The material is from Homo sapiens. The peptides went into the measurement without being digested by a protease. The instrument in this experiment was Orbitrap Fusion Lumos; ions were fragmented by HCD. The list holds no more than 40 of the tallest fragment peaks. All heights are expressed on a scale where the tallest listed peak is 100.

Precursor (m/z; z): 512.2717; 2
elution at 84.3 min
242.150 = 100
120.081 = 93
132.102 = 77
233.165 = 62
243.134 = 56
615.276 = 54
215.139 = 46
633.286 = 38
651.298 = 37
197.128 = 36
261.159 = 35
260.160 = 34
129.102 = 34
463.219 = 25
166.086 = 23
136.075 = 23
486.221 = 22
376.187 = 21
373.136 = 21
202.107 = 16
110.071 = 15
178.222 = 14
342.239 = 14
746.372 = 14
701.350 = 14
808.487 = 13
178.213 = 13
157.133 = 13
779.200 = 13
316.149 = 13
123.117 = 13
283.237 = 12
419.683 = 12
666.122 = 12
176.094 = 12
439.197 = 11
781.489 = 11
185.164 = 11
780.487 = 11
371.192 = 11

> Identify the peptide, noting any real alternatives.
FLDSSTLQL - 0.99

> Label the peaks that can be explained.
120.081 is immonium F, 132.102 is y1+, 197.128 is TL-H2O internal, 215.139 is TL internal, 233.165 is a2+, 242.150 is y2-H2O+, 243.134 is y2-NH3+, 260.160 is y2+, 261.159 is b2+, 316.149 is LDS internal, 376.187 is b3+, 463.219 is b4+, 633.286 is b6-H2O+, 651.298 is b6+, 746.372 is b7-H2O+

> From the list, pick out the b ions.
b2, b3, b4 and b6.

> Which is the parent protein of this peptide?
Exportin-7 (XPO7, Q9UIA9), residues 256 to 264.